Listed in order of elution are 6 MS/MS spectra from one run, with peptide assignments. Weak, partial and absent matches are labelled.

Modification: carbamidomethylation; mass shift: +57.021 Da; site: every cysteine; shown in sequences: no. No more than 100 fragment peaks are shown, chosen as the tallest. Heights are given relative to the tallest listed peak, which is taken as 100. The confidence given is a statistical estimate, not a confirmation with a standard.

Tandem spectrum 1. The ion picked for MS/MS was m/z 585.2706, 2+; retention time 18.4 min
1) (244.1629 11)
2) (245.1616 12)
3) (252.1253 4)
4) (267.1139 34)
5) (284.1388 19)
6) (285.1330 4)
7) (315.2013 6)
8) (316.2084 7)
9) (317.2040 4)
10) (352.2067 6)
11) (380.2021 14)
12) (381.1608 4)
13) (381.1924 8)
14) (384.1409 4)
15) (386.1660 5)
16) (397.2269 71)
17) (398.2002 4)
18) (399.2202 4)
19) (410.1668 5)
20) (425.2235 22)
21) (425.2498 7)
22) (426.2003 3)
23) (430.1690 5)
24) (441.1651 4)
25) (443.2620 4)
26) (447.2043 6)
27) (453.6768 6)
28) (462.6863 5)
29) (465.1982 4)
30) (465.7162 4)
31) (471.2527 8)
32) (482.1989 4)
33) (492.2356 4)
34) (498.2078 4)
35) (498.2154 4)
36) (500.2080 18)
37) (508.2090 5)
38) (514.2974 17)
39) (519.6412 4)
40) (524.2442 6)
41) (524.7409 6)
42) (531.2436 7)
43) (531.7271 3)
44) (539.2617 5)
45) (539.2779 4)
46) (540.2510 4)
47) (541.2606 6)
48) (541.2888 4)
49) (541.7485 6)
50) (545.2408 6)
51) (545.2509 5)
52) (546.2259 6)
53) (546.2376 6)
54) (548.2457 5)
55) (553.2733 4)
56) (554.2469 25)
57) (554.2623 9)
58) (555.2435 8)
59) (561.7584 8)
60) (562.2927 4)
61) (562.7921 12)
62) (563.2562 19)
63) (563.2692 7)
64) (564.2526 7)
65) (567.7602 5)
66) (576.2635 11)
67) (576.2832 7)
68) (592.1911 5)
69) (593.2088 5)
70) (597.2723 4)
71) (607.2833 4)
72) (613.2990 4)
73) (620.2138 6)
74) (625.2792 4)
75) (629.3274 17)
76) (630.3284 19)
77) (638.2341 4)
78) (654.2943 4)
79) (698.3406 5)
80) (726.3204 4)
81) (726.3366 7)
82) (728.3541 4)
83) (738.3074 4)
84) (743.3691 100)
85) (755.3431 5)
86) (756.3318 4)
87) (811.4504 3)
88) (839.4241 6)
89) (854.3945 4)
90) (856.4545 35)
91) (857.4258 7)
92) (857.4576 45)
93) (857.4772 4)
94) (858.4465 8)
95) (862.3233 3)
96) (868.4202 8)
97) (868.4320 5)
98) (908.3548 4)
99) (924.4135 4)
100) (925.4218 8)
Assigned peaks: no ion series assigned
Best match: no confident match

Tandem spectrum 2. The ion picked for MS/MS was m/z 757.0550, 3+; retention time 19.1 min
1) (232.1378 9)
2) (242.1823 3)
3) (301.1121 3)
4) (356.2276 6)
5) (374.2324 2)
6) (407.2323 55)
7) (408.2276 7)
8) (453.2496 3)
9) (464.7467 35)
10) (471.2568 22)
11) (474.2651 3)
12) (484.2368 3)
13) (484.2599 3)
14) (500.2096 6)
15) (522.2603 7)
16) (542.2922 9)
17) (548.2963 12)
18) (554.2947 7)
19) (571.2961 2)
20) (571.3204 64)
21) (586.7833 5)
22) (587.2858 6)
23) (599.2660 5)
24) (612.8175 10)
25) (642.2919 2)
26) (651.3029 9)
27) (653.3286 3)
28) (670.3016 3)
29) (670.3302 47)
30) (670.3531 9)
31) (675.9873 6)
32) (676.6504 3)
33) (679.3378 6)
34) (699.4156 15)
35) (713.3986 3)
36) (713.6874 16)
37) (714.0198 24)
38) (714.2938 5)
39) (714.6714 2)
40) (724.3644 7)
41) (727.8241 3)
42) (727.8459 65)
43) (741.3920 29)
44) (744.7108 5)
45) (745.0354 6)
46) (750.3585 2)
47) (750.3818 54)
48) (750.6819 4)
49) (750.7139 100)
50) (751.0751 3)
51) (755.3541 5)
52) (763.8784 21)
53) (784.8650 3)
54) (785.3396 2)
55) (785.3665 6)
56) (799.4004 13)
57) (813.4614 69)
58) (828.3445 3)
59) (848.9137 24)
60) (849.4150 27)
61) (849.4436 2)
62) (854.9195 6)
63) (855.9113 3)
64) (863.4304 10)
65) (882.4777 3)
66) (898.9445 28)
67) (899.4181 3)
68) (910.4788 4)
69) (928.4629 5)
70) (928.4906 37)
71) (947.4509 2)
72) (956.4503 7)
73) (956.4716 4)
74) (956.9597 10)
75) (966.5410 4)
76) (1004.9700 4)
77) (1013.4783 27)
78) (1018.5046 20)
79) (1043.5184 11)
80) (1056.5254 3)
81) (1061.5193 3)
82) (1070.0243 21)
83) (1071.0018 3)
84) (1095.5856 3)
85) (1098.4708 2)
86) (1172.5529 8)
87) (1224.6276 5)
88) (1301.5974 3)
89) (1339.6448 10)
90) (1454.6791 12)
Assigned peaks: no ion series assigned
Best match: unidentified

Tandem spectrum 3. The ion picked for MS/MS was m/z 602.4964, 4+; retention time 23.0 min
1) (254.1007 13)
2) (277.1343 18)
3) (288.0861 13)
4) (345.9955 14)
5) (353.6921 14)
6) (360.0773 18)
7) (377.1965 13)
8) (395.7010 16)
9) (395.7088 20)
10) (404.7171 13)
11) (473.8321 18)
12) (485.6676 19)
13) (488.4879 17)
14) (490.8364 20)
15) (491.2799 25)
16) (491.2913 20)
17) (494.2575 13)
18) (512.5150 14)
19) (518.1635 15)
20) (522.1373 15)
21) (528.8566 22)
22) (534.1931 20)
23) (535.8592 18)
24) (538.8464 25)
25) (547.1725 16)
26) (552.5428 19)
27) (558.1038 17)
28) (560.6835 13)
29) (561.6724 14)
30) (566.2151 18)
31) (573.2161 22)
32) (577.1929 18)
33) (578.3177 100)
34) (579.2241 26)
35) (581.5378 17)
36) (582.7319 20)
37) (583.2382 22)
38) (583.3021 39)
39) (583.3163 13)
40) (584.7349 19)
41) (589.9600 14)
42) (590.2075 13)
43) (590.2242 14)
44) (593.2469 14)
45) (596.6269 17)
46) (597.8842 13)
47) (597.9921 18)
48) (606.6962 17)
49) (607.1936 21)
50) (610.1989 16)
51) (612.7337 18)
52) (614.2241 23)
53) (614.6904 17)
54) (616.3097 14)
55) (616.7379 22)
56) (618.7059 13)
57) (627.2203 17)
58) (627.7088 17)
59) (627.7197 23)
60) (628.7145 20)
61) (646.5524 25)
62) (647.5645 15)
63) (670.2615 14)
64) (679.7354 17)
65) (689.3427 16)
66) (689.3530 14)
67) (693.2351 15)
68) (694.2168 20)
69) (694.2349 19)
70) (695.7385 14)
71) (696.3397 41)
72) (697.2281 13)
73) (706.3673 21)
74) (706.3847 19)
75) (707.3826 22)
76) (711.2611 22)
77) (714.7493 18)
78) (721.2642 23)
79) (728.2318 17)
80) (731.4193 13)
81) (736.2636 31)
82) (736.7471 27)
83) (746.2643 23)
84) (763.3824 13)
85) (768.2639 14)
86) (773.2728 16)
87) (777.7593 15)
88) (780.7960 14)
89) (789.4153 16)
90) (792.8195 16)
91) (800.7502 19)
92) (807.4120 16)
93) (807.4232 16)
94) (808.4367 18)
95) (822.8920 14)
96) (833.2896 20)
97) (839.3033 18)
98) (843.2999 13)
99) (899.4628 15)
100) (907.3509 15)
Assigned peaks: no ion series assigned
Best match: unassigned

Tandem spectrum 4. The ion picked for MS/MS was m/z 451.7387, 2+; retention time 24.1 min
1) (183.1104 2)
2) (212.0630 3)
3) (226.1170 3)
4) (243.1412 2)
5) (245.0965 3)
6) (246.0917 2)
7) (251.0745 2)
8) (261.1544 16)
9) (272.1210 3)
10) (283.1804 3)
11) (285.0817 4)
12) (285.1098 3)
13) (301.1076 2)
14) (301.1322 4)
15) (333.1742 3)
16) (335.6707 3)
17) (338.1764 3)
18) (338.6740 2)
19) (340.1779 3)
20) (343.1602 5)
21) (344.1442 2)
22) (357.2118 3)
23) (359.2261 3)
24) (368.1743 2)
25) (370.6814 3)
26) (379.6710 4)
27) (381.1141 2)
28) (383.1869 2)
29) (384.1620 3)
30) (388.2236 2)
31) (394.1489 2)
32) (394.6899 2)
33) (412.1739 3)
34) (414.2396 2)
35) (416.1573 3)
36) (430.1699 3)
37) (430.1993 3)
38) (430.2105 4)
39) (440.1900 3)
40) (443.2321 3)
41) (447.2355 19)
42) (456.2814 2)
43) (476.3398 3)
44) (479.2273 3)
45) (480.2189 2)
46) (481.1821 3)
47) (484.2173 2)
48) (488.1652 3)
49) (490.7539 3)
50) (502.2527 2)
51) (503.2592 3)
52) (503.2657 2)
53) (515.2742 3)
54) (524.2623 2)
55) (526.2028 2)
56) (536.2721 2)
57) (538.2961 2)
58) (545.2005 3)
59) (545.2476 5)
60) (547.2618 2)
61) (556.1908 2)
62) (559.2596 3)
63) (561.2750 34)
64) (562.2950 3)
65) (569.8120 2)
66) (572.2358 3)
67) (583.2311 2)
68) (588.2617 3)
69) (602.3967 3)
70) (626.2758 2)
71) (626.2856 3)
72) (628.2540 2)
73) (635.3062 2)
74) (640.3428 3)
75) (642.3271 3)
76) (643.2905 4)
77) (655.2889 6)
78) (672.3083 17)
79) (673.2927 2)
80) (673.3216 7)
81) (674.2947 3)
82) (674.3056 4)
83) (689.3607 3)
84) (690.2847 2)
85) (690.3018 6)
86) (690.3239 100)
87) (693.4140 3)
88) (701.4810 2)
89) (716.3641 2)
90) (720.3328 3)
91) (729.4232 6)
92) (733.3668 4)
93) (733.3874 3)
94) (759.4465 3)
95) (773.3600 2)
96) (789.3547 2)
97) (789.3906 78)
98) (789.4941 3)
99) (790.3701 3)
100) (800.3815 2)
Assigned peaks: 261.1544 y2 +NK, 447.2355 y3 +W, 561.2750 y4 +N, 690.3239 y5 +E, 789.3906 y6 +V, 642.3271 b5, 430.2105 y3-NH3, 672.3083 y5-H2O, 673.2927 y5-NH3, 443.2321 precursor-NH3++, 301.1322 int(NW), 343.1602 int(VEN), 430.1699 int(ENW)
Best match: IVENWNK (confidence 0.90)
Formula: C41H63N11O12
Precursor error: -3.2 ppm
Species: Candidatus Lokiarchaeum
Order taken from the database: N6-K7

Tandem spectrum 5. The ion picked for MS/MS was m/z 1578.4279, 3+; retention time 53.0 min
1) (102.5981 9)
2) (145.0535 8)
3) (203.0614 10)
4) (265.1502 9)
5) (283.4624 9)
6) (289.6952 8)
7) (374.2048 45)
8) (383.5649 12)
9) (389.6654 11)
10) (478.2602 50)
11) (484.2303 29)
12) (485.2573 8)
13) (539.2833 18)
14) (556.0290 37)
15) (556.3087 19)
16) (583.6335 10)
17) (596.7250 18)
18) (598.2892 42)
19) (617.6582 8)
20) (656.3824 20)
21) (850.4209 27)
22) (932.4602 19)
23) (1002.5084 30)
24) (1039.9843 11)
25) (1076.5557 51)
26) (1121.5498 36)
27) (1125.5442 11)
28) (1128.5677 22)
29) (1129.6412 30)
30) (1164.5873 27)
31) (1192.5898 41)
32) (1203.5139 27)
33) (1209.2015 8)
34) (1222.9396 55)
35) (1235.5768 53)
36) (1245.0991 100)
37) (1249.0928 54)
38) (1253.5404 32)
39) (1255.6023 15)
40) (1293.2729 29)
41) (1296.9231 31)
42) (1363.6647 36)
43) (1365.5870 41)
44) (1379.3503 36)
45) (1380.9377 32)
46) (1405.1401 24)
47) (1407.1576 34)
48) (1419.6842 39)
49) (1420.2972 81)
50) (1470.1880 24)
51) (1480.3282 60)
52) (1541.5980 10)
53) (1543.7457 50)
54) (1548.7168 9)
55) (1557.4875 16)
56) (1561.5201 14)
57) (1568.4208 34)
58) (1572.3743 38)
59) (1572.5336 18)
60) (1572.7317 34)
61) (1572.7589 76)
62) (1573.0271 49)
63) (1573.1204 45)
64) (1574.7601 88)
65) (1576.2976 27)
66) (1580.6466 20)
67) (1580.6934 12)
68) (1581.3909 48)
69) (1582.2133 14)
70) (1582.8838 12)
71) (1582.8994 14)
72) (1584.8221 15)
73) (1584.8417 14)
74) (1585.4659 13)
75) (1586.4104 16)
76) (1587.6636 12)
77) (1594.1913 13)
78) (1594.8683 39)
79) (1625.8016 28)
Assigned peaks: no ion series assigned
Best match: none found

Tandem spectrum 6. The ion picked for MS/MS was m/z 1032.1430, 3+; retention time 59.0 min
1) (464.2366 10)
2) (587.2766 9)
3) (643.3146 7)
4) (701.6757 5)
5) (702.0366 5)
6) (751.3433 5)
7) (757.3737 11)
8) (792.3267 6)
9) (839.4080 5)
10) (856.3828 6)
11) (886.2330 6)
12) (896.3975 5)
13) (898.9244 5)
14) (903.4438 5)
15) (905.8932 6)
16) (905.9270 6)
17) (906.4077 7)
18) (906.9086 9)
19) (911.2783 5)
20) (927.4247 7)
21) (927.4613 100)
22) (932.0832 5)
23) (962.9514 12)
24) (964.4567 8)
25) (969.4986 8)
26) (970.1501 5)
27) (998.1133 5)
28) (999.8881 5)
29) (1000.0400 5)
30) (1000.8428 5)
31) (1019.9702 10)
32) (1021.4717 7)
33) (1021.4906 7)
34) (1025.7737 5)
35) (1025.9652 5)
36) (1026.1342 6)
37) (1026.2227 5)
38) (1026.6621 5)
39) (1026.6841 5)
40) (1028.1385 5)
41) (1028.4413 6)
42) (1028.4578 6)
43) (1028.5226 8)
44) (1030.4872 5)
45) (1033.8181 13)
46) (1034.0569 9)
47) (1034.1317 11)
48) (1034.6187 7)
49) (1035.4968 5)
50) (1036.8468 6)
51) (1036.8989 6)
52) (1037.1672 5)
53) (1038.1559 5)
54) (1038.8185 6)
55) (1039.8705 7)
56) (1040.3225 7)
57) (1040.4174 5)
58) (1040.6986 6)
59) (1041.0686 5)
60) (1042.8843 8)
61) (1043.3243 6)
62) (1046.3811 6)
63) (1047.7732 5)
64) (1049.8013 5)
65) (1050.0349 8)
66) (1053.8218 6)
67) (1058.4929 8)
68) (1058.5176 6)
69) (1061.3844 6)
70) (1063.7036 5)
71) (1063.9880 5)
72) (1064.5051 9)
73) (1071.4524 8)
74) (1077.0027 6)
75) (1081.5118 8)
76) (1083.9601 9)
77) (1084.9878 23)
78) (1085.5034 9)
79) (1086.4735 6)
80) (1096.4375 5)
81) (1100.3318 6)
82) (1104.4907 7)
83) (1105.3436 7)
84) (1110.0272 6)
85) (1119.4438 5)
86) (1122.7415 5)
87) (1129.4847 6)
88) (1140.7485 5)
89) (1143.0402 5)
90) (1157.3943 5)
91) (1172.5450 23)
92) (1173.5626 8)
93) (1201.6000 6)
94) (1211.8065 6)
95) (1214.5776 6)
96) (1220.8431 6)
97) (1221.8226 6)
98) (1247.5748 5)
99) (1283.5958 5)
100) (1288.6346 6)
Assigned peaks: no ion series assigned
Best match: unassigned

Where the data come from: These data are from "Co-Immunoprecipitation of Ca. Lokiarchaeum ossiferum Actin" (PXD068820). Taxon: Candidatus Lokiarchaeum ossiferum. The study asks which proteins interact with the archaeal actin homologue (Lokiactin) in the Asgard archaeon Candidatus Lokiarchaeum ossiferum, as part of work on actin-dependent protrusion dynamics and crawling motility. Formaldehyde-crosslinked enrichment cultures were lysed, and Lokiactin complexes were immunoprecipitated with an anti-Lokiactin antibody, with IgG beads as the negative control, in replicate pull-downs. Sample conditions: material: formaldehyde-crosslinked cell lysate; treatment: IgG beads (control); extract: immunoprecipitation, on-bead digest. Protein cleavage by trypsin. MS instrument: timsTOF HT.